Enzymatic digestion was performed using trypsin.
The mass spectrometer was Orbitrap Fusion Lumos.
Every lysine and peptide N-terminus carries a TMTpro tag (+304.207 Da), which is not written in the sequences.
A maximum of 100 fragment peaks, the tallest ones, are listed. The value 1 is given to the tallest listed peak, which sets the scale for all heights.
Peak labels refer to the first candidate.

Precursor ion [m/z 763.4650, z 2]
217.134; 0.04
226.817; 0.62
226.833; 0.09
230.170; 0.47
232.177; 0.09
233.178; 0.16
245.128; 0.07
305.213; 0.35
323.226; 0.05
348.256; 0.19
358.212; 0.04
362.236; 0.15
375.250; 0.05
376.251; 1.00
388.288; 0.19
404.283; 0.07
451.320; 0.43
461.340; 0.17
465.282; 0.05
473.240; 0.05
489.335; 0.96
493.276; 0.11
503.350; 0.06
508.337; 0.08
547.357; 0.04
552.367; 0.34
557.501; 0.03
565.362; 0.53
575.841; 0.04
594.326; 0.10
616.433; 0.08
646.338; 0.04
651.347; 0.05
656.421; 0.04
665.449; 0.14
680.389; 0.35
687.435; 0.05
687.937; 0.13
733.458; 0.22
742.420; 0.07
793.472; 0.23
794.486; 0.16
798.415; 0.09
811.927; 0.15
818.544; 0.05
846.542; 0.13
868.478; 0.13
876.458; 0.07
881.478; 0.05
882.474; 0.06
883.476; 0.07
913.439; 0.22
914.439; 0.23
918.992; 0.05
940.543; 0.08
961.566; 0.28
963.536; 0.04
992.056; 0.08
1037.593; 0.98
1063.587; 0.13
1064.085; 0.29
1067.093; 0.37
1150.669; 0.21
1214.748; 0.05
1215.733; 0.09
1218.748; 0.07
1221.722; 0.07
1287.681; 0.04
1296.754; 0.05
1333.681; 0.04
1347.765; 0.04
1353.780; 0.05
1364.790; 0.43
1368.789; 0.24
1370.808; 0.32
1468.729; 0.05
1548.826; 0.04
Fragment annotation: int(PF-CO) 217.134, int(PF) 245.128, cleaved tag 305.213, a1 348.256, int(LPF) 358.212, b1 376.251, y1 451.320, a2 461.340, int(PFID) 473.240, b2 489.335, y2 565.362, y7++ 575.841, y3 680.389, b4 733.458, y4 793.472, a5 818.544, b5 846.542, y5 940.543, b6 961.566, y6 1037.593, y7 1150.669
Possible peptides:
1. ALPFIDNK (very strong, 99%)
Mods: only the fixed ones
Molecular formula: C59[13C]14H118N12[15N]4O18
Precursor mass error: -0.4 ppm
Explained intensity: 48%
Bonds covered: 7 of 7
Apparently also in the isolation window: GMTGFDFKEITK, 3+, precursor 762.77. Ions: b2 493.276, y2 552.367, b3 594.326, b4 651.347, y3 665.449, b5 798.415, b6 913.439